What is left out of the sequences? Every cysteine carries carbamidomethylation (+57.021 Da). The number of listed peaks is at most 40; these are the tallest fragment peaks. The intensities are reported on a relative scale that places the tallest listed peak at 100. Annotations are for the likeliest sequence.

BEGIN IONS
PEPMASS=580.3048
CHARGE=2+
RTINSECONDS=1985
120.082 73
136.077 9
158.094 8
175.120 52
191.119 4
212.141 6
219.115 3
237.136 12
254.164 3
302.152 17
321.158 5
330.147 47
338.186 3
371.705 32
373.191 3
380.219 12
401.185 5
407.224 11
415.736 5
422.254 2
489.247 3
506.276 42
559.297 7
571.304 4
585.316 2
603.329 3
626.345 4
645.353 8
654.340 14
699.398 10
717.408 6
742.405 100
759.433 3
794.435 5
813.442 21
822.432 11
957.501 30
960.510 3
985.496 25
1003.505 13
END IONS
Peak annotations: {"imm F": 120.082, "imm Y": 136.077, "y(1)-NH3": 158.094, "y(1)": 175.120, "AF-CO internal": 191.119, "AF internal": 219.115, "PR internal": 254.164, "a(3)": 302.152, "y(2)-NH3": 321.158, "b(3)": 330.147, "y(2)": 338.186, "y(6)-NH3²⁺": 371.705, "a(4)": 373.191, "y(6)²⁺": 380.219, "b(4)": 401.185, "y(7)-NH3²⁺": 407.224, "y(7)²⁺": 415.736, "APRP internal": 422.254, "y(4)-NH3": 489.247, "y(4)": 506.276, "parent-H2O²⁺": 571.304, "PRPAY internal": 585.316, "a(6)": 626.345, "y(5)-NH3": 645.353, "b(6)": 654.340, "y(6)-NH3": 742.405, "y(6)": 759.433, "a(8)": 794.435, "y(7)-NH3": 813.442, "b(8)": 822.432, "a(9)": 957.501, "y(8)-NH3": 960.510, "b(9)": 985.496}
Assignment: (pyro)-QAFAPRPAYR
ID confidence: almost certain, 99%
Modifications: cyclisation to pyroglutamate on the N-terminus
Formula: C54H78N16O13
Theoretical neutral mass: 1158.5934 Da
Precursor error: +1.4 ppm
Matched intensity: 91%
Bonds covered: 5 of 9
Measured neutral mass: 1158.595 Da
Order taken from the database: Q1-F3, P5-R6, P7-A8

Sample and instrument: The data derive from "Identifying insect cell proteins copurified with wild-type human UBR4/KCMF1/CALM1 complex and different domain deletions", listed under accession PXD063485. This sample is of Trichoplusia ni origin. Experimental condition: strain: High Five cells; material: purified recombinant human UBR4/KCMF1/CALM1 complex with copurified insect proteins; extract: HisTrap affinity and size-exclusion purification. Digest: trypsin. Fragmentation was carried out by HCD, with Orbitrap Exploris 480 as the instrument.